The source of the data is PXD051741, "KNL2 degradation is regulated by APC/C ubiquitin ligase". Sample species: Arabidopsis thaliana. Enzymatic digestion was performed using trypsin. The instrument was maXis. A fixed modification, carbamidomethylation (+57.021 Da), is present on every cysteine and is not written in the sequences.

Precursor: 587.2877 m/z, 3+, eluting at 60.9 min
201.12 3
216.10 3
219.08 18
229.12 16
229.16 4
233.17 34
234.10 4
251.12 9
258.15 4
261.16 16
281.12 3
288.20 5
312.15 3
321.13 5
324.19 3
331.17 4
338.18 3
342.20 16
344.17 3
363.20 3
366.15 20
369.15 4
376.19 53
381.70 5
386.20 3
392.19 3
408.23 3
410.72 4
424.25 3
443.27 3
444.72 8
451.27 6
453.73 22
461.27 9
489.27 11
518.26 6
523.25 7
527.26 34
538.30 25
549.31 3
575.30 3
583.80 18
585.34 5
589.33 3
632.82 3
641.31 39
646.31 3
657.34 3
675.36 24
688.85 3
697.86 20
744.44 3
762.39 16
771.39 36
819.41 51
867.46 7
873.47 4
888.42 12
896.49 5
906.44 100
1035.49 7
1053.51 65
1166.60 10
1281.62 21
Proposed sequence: SMFLDLFSGSHSYLR, probability 99%
Explained intensity: 86%
Explained peaks: 288.20 (y2) | 451.27 (y3) | 538.30 (y4) | 675.36 (y5) | 338.18 (y5(2+)) | 762.39 (y6) | 381.70 (y6(2+)) | 819.41 (y7) | 906.44 (y8) | 453.73 (y8(2+)) | 1053.51 (y9) | 527.26 (y9(2+)) | 1166.60 (y10) | 583.80 (y10(2+)) | 1281.62 (y11) | 641.31 (y11(2+)) | 697.86 (y12(2+)) | 771.39 (y13(2+)) | 219.08 (b2) | 366.15 (b3) | 657.34 (y5-18) | 888.42 (y8-18) | 444.72 (y8-18(2+)) | 1035.49 (y9-18) | 518.26 (y9-18(2+)) | 688.85 (y12-18(2+)) | 201.12 (int. LD-28) | 229.12 (int. LD) | 233.17 (int. FL-28) | 261.16 (int. FL) | 342.20 (int. LDL) | 369.15 (int. SGSH) | 376.19 (int. FLD) | 489.27 (int. FLDL)